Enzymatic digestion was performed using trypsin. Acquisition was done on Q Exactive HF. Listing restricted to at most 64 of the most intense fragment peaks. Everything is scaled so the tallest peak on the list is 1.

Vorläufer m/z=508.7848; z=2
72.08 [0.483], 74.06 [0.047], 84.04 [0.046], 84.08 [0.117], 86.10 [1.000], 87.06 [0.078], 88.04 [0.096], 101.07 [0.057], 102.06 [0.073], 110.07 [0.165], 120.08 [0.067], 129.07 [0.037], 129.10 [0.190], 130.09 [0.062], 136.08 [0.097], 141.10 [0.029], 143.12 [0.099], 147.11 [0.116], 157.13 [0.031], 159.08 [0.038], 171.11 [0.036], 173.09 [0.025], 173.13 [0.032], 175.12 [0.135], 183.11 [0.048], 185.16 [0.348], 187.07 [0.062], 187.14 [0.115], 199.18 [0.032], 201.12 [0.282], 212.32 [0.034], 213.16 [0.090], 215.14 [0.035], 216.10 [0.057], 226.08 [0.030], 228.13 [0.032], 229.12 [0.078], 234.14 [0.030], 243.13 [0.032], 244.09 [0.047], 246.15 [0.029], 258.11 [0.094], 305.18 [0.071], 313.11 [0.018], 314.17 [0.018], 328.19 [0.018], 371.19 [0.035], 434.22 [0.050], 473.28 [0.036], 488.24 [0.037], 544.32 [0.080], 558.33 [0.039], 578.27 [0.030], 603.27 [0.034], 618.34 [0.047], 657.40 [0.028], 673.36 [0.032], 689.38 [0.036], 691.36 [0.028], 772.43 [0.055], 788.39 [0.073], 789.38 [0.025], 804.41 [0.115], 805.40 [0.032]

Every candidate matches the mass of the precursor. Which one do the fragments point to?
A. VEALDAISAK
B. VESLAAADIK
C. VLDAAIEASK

(C)
Matched b and y fragment ions: 3 for A, 2 for B and 9 for C.

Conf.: 99%
Fragment ions:
m/z 86.10: imm. L/I
m/z 72.08: imm. V
m/z 185.16: a2
m/z 201.12: int(LD-CO)
m/z 129.10: y1-H2O
m/z 84.08: imm. K-NH3
m/z 147.11: y1
m/z 804.41: y8
m/z 88.04: imm. D
m/z 258.11: int(DAA)
m/z 213.16: b2
m/z 229.12: int(LD)
m/z 102.06: imm. E
m/z 305.18: y3
m/z 130.09: y1-NH3
m/z 187.07: int(DA)
m/z 434.22: y4
m/z 618.34: y6
m/z 84.04: imm. E-H2O
m/z 159.08: int(AS)
m/z 689.38: y7
m/z 215.14: int(IE-CO)
m/z 371.19: int(LDAA)
m/z 243.13: int(IE)
m/z 805.40: y8 13C
m/z 234.14: y2
m/z 328.19: b3
m/z 314.17: int(AIE)